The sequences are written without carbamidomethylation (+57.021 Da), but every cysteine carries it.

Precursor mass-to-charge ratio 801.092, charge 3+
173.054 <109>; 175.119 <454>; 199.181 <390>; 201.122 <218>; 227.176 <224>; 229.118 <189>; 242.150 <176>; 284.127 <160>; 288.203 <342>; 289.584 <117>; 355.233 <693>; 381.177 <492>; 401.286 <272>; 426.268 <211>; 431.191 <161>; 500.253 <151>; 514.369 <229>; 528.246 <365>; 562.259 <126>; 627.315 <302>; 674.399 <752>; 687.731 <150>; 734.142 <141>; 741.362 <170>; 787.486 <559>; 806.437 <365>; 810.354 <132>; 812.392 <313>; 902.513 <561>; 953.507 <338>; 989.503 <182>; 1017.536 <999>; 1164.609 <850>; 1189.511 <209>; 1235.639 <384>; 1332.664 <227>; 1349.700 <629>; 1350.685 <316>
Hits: {"LIQAPPGEFVNAFDDLCLLIR": "99%"}
Bond coverage: 16 of 20 | Protein: F-actin-capping protein subunit alpha (JEQ12_014893, A0A6P3EB64) | Protein positions: 19-39 | Measured neutral mass: 2400.254 Da
Annotated peaks: y(1) (175.119), y(2) (288.203), y(3) (401.286), y(4) (514.369), y(5) (674.399), y(6) (787.486), y(7) (902.513), y(8) (1017.536), y(9) (1164.609), y(10) (1235.639), y(11) (1349.700), b(2) (227.176), b(3) (355.233), b(4) (426.268), b(8) (806.437), b(9) (953.507), y(11)-NH3 (1332.664), a(2) (199.181), internal DL-CO (201.122), internal DL (229.118), internal IQ (242.150), internal PPGE (381.177), internal PGEF (431.191), internal PPGEF (528.246), internal PPGEFV (627.315)

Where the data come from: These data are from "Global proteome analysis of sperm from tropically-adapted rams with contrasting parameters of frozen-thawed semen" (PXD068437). Sample species: Ovis aries. Label-free shotgun proteomics of sperm from tropically adapted hair rams classified as high or low semen freezability based on the loss of post-thaw motility. Each ram contributed two pooled sperm samples, from odd- and even-numbered collection days, each run in technical duplicate. The aim was to find proteins linked to sperm cryotolerance. Experimental condition: strain: hair sheep. Protease: trypsin. MS used: Q Exactive Plus.